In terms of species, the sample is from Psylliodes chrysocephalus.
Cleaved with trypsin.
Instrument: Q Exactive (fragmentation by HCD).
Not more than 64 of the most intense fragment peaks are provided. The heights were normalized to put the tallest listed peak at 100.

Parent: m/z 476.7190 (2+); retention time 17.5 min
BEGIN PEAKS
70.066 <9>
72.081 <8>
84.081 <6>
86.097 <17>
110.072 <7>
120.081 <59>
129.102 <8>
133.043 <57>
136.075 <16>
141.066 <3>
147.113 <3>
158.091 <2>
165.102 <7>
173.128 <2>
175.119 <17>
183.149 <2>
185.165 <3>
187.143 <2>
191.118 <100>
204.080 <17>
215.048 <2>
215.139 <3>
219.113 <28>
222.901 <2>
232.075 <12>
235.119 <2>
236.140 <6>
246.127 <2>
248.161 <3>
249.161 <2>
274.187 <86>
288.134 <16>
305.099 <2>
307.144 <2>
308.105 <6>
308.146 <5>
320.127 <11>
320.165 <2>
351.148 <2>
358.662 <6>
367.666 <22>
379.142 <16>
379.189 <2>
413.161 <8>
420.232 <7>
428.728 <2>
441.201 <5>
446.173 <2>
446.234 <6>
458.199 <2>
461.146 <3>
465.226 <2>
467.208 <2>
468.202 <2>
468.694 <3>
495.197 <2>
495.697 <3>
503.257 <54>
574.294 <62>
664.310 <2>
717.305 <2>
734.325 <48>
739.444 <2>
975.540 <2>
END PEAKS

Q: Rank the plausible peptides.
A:
1. AFC[+57.0215]AGGDVR (99%)

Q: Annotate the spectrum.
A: imm. V at 72.081; imm. F at 120.081; imm. C(cam) at 133.043; y_1-17 at 158.091; y_1 at 175.119; a_2 at 191.118; internal-C[+57.0215]A-28 at 204.080; b_2 at 219.113; internal-C[+57.0215]A at 232.075; y_2 at 274.187; internal-FC[+57.0215] at 308.105; a_3 at 351.148; y_7-18(2+) at 358.662; y_7(2+) at 367.666; b_3 at 379.142; y_8(2+) at 441.201; y_4 at 446.234; precursor-17(2+) at 468.202; y_5 at 503.257; y_6 at 574.294; y_7-17 at 717.305; y_7 at 734.325

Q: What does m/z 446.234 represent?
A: The signal at m/z 446.234 corresponds to y_4, namely the last 4 residues (GDVR), charge 1+.